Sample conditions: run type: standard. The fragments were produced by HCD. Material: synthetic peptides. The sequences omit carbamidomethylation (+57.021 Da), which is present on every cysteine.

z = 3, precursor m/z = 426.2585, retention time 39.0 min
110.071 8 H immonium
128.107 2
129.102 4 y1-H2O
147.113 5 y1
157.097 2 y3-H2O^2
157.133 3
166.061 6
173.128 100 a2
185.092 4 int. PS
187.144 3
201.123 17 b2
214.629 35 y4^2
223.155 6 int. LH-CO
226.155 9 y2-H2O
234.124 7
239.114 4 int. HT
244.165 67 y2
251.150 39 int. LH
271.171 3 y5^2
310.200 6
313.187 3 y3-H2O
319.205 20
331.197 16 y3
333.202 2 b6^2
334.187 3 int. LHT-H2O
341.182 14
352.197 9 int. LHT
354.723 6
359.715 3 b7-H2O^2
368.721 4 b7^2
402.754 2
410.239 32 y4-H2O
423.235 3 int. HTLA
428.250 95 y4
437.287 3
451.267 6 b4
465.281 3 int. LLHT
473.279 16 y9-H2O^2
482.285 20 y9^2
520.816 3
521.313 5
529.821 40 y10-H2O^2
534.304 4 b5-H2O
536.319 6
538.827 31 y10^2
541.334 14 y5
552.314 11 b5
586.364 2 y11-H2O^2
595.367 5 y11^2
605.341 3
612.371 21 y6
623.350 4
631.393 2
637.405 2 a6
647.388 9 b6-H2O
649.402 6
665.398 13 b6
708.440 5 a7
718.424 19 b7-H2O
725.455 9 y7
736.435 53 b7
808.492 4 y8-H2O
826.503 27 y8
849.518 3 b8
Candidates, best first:
* SLLHTLALPSPK, probability 99%
Elemental formula: C59H101N15O16 | Calculated monoisotopic mass: 1275.7551 Da | Backbone bonds with an ion: 11 of 11 | Observed mass: 1275.754 Da | Residues whose order the peaks leave open: none